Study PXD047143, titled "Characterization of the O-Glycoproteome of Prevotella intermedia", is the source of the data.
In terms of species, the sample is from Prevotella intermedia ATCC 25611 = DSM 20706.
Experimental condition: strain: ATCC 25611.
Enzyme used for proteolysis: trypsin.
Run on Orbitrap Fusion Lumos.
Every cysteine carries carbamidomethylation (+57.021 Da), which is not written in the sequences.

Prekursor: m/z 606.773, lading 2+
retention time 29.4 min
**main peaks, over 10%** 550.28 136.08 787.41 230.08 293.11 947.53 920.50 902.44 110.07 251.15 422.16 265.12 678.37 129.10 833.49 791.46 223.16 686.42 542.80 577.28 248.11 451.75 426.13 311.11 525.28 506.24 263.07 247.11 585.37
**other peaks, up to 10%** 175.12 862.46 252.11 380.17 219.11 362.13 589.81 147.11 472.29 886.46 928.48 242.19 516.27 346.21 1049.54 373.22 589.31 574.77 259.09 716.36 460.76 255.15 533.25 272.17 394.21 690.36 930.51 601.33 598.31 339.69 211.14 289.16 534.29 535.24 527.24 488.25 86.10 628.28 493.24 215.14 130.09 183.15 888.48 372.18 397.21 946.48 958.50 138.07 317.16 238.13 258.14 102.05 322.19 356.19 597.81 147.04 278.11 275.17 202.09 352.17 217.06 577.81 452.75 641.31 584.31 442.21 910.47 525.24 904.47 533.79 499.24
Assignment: YM[Oxidation]DPIACAQK (confidence 99%)
Mods: oxidation on M2 | Elemental formula: C51H81N13O17S2 | Calculated mass: 1211.5315 Da | Share of listed intensity explained: 27% | Backbone bonds with an ion: 9 of 9 | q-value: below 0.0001 | Measured neutral mass: 1211.531 Da
Interpreted peaks: 86.10 (imm. L/I) | 129.10 (y1-H2O) | 130.09 (y1-NH3) | 136.08 (imm. Y) | 147.11 (y1) | 247.11 (b2-CH4SO) | 258.14 (y2-NH3) | 275.17 (y2) | 311.11 (b2) | 346.21 (y3) | 362.13 (b3-CH4SO) | 394.21 (y7^2) | 397.21 (int. DPIA) | 426.13 (b3) | 442.21 (int. PIAC) | 493.24 (y9-CH4SO^2) | 506.24 (y4) | 525.24 (y9^2) | 574.77 (prec-CH4SO^2) | 577.28 (y5) | 641.31 (int. PIACAQ) | 690.36 (y6) | 787.41 (y7) | 902.44 (y8)
Further peaks fit a co-eluting peptide: YEELKPMFR [z=2] - 175.12 (y1) | 293.11 (b2) | 322.19 (y2) | 422.16 (b3) | 535.24 (b4) | 550.28 (y4) | 678.37 (y5) | 791.46 (y6) | 920.50 (y7) | 1049.54 (y8)